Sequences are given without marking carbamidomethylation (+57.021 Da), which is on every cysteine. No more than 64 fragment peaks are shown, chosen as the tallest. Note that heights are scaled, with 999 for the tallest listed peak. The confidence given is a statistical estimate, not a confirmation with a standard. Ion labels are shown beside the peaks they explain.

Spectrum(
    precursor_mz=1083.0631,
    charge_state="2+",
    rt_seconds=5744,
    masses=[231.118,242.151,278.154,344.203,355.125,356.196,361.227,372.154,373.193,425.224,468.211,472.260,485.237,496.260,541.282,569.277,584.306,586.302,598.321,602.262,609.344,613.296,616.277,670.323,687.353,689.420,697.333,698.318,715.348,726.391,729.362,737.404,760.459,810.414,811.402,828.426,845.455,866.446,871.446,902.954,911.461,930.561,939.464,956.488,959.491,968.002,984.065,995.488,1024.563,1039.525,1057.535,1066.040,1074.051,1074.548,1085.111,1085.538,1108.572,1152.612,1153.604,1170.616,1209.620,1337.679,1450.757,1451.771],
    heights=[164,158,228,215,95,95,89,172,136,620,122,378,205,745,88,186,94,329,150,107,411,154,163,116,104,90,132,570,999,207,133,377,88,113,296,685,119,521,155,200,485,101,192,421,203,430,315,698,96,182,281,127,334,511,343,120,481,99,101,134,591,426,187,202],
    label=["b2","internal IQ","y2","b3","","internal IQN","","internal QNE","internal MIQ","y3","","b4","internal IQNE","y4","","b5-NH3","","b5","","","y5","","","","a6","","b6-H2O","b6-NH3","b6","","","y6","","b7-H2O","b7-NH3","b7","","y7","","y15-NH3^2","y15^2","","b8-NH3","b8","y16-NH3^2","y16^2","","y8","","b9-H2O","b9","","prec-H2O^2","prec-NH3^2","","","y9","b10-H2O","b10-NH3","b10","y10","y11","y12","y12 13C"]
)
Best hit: VMIQNELQTLEEQLAFMK, probability 99%
Modifications: none
Molecular formula: C95H157N23O30S2
Calculated mass: 2164.0908 Da
Backbone bonds with an ion: 15 of 17
Residues whose order the peaks leave open: V1-M2, M17-K18

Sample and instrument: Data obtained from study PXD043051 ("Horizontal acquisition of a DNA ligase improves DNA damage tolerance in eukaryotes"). Species sampled: Adineta vaga. The sample: material: whole animal soluble protein extract. Proteolysis: trypsin. Mass spectrometer used: timsTOF Pro.